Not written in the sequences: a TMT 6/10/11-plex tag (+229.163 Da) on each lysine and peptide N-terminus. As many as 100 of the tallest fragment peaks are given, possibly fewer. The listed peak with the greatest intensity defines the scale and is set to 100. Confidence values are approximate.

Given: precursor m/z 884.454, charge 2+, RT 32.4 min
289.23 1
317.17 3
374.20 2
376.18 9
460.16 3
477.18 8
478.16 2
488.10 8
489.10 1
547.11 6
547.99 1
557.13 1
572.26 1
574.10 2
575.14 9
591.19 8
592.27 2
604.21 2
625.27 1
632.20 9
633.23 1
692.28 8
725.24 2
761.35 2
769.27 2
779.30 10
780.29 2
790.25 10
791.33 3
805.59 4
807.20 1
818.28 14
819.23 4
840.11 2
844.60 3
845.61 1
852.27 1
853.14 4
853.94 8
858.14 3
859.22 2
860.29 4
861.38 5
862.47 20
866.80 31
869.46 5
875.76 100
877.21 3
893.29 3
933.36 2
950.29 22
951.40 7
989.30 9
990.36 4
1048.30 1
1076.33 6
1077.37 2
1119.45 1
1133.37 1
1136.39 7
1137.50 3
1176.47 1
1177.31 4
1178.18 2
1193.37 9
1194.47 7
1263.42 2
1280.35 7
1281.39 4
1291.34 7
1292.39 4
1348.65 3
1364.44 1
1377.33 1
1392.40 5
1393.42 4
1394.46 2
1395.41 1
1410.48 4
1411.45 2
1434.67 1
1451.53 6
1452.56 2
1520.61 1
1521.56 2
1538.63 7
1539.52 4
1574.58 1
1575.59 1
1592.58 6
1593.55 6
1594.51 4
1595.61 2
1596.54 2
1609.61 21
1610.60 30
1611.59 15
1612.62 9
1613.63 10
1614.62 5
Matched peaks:
376.18	y(1)
477.18	y(2)
591.19	y(3)
692.28	y(4)
779.30	y(5)
893.29	y(6)
950.29	y(7)
1136.39	y(8)
1193.37	y(9)
1451.53	y(12)
317.17	b(1)
374.20	b(2)
488.10	b(3)
575.14	b(4)
632.20	b(5)
818.28	b(6)
989.30	b(8)
1076.33	b(9)
1177.31	b(10)
1291.34	b(11)
1392.40	b(12)
933.36	y(7)-17
547.11	a(4)
790.25	a(6)
875.76	prec-18^2
478.16	y(2)+i
489.10	b(3)+i
592.27	y(3)+i
633.23	b(5)+i
780.29	y(5)+i
819.23	b(6)+i
951.40	y(7)+i
990.36	b(8)+i
1077.37	b(9)+i
1137.50	y(8)+i
1178.18	b(10)+i
1194.47	y(9)+i
1292.39	b(11)+i
1393.42	b(12)+i
1452.56	y(12)+i
Suggested sequence: SGNSGWGNSTNTK 99%
Calculated monoisotopic mass: 1766.8953 Da; Backbone bonds with an ion: 12 of 12; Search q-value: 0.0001; Protein's organism: Homo sapiens; Order not fixed by the main ion series: none

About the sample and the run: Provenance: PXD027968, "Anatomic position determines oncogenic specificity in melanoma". Sample source (organism): Homo sapiens. Recorded for this sample: strain: WM3918; material: melanoma cells; genotype: CRKL overexpression; extract: anti-V5 immunoprecipitation; multiplexed groups: V5-tagged CRKL bait (6 replicates) and untagged CRKL control (5 replicates). Proteins were proteolysed with trypsin. Fragmentation: CID; instrument: Orbitrap Fusion Lumos. Low-resolution MS/MS; allow 0.5 m/z on fragment masses.